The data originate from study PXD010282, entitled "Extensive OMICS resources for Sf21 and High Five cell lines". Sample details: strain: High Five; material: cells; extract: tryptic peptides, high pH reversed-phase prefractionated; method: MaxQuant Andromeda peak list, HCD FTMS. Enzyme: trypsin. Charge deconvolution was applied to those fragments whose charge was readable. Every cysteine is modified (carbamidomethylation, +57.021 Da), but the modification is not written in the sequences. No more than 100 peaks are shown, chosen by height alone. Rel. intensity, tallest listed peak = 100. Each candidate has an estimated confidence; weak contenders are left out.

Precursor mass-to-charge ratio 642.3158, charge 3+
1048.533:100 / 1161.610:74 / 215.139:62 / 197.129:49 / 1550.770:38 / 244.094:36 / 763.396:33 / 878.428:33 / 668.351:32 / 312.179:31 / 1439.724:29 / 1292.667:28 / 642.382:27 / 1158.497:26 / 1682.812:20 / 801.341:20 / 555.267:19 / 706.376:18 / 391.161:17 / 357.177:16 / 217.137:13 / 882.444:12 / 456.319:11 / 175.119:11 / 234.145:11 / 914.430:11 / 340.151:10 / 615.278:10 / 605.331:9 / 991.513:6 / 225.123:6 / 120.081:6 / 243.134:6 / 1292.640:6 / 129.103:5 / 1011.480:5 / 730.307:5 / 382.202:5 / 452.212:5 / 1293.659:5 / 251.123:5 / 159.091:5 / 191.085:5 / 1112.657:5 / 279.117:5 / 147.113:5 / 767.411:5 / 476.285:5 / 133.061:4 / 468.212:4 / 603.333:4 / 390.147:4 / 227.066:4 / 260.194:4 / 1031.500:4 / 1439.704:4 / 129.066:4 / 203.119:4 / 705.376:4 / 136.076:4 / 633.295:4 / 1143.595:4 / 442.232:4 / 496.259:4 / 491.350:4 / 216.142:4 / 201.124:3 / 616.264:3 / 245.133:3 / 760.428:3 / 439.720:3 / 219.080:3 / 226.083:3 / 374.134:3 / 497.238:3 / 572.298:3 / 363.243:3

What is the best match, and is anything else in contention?
EIDQFMLGLDGTENKSK
ID confidence: 99%

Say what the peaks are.
1048.53	y10
1161.61	y11
215.14	a2
1550.77	y14-NH3
244.09	internal-DQ
763.40	y7
878.43	y8
1439.72	y13
1682.81	y15
706.38	y6
391.16	internal-DQF
357.18	internal-IDQ
217.14	internal-ML-CO
234.15	y2
340.15	b3-H2O
615.28	b5-H2O
605.33	y5
991.51	y9
225.12	b2-H2O
120.08	Imm-F
243.13	b2
1292.64	y12
129.10	y1-H2O
382.20	y7^2
251.12	internal-FM-CO
279.12	internal-FM
147.11	y1
476.29	y4
468.21	b4-H2O
1031.50	y10-NH3
633.30	b5
1143.60	y11-H2O
496.26	y9^2
216.14	a2 M+1
616.26	b5-NH3
245.13	internal-ML
439.72	y8^2
572.30	y11-H2O^2

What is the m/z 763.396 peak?
Peak m/z 763.396 -> y7: the last 7 residues (GTENKSK), charge 1+.

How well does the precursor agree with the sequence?
Theory gives m/z 642.3155; the error is then +0.4 ppm.

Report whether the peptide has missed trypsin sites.
1, after K15.

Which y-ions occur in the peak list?
y1, y2, y4, y5, y6, y7, y8, y9, y10, y11, y12, y13 and y15.